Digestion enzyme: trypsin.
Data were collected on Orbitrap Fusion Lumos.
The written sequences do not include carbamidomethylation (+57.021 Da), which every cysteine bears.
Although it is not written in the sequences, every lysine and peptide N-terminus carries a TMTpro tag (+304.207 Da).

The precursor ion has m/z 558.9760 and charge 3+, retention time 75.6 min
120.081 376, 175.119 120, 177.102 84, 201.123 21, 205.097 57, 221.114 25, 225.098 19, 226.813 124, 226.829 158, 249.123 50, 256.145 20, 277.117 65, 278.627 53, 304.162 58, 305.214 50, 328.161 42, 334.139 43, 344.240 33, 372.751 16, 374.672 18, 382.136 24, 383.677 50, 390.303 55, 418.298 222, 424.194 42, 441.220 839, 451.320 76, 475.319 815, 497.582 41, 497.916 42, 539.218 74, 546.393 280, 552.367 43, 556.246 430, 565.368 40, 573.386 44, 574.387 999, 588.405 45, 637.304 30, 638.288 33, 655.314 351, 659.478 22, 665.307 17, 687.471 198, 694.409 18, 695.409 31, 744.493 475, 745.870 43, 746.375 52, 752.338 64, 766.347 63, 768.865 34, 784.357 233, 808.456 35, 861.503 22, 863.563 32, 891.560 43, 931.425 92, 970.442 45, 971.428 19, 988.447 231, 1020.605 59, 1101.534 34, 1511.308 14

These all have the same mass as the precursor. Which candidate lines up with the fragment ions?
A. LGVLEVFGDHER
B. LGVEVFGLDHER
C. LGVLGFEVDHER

Choice C (LGVLGFEVDHER). b and y ions matched to peaks: 12 for A, 10 for B and 19 for C.

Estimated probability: 99%
Identified fragments:
mz,ion
175.119,y1
304.162,y2
441.220,y3
221.114,y3^2
556.246,y4
278.627,y4^2
655.314,y5
328.161,y5^2
784.357,y6
931.425,y7
988.447,y8
1101.534,y9
418.298,b1
475.319,b2
574.387,b3
687.471,b4
744.493,b5
891.560,b6
1020.605,b7
424.194,y3-NH3
539.218,y4-NH3
637.304,y5-H2O
638.288,y5-NH3
766.347,y6-H2O
383.677,y6-H2O^2
970.442,y8-H2O
971.428,y8-NH3
390.303,a1
546.393,a3
659.478,a4
863.563,a6
177.102,internal-GF-CO
205.097,internal-GF
249.123,internal-FE-CO
277.117,internal-FE
334.139,internal-GFE
382.136,internal-DHE
120.081,F immonium
305.214,cleaved tag